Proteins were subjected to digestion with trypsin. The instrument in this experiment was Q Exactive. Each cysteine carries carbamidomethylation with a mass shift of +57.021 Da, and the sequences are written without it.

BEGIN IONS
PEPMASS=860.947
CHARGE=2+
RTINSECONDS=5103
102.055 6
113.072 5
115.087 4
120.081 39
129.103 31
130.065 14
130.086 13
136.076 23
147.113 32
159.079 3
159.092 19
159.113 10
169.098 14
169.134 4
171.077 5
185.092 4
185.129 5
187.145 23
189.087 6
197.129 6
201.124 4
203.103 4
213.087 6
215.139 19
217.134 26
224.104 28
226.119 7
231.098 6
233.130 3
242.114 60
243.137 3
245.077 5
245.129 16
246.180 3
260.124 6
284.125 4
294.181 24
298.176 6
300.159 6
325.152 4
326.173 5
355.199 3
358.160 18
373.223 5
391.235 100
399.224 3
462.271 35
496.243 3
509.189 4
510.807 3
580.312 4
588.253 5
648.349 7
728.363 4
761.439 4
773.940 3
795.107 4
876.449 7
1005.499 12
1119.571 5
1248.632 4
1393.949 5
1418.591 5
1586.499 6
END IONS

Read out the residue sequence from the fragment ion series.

The precursor has m/z 860.947 and charge 2+, which gives a neutral mass of 1719.879 Da.

The y series goes from the C-terminus, and its starting value is water plus a proton (19.018):
y1 147.113: +128.095 = K
y2 294.181: +147.068 = F
y3 391.235: +97.054 = P
y4 462.271: +71.036 = A
y5 648.349: +186.078 = W
y6 761.439: +113.090 = L/I
y7 876.449: +115.010 = D
y8 1005.499: +129.050 = E
Subtract the last y ion from the whole peptide (MH+): 715.39 = residues not identified by this step

b ladder as read from the N-terminus, with a proton (1.007) as the base:
b2 159.079: +158.072 = possibly A + S, or G + T (order not shown)
b3 260.124: +101.045 = T

The complement of y 1005.499 lies 456.27 from b 260.124: residues not identified by this step

Reading, N- to C-terminus: (158.072 Da)T(456.27 Da)EDLWAPFK (unresolved stretches are given as masses). I and L are not distinguished.

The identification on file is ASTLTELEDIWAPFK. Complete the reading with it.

Gap 158.072 -> AS (158.069)
Gap 456.27 -> LTEL (456.258)
Its calculated mass is 1719.872 Da, and the precursor gives 1719.879.

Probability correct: 99%
What each peak is:
147.113  y1+
294.181  y2+
391.235  y3+
462.271  y4+
648.349  y5+
761.439  y6+
876.449  y7+
1005.499  y8+
159.079  b2+
260.124  b3+
129.103  y1-H2O+
130.086  y1-NH3+
373.223  y3-H2O+
242.114  b3-H2O+
355.199  b4-H2O+
169.098  int(AP)
171.077  int(ST-H2O)
187.145  int(TL-CO)
189.087  int(ST)
197.129  int(TL-H2O)
203.103  int(TE-CO)
213.087  int(TE-H2O)
215.139  int(TL)
217.134  int(PF-CO)
231.098  int(TE)
245.077  int(ED)
245.129  int(PF)
358.160  int(LED)
102.055  imm(E)
120.081  imm(F)
159.092  imm(W)